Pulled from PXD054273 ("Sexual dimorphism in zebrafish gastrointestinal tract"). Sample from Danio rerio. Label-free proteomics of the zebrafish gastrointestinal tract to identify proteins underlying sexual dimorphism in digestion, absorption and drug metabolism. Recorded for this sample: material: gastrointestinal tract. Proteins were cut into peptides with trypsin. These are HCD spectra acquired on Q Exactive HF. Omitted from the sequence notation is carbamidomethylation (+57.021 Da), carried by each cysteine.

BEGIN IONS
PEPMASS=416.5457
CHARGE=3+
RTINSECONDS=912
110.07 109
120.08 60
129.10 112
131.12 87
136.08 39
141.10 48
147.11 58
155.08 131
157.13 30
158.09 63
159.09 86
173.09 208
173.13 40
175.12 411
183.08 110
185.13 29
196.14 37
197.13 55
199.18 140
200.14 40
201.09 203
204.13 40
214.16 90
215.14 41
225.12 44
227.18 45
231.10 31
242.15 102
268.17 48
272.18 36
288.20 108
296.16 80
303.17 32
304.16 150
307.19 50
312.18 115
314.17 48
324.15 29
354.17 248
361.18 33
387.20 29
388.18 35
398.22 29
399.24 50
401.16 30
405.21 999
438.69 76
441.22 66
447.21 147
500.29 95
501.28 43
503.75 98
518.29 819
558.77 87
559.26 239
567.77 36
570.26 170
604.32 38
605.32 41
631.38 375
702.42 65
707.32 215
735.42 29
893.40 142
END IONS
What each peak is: 175.12 y1+, 312.18 y2+, 441.22 y3+, 570.26 y4+, 707.32 y5+, 354.17 y5++, 893.40 y6+, 447.21 y6++, 503.75 y7++, 567.77 y8++, 242.15 b2+, 158.09 y1-NH3+, 438.69 y6-NH3++, 558.77 y8-H2O++, 559.26 y8-NH3++, 225.12 b2-NH3+, 214.16 a2+, 110.07 imm. H, 159.09 imm. W
Best match: IQIWHEEHR
Confidence: confident
Mods: none
Theoretical neutral mass: 1246.6207 Da
Error: -4.3 ppm
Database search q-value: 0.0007
Source protein: Ezrin a (ezra, Q503E6)
Residues: 172-180
Protein's organism: Danio rerio
Observed mass: 1246.615 Da